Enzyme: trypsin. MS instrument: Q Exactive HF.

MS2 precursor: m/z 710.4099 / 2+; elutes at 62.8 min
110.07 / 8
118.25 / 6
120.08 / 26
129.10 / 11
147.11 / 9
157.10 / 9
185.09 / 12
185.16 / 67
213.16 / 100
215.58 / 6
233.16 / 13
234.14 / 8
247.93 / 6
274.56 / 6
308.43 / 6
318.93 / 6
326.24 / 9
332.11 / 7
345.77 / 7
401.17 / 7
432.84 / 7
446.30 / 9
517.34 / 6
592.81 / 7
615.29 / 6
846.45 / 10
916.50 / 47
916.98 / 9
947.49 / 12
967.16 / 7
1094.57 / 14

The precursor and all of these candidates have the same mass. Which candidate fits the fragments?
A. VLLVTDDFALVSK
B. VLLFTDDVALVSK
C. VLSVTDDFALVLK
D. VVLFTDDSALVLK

Choose B, VLLFTDDVALVSK. Matching b and y ions: 7 for A, 9 for B, 2 for C and 1 for D.

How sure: secure, 99%
Matched peaks: b2+ = 213.16, a2+ = 185.16, imm F = 120.08, y10+ = 1094.57, y9+ = 947.49, y1-H2O+ = 129.10, y8+ = 846.45, y1+ = 147.11, b3+ = 326.24, y4+ = 446.30, y2+ = 234.14, int(TDD) = 332.11, int(DDVA) = 401.17, y5+ = 517.34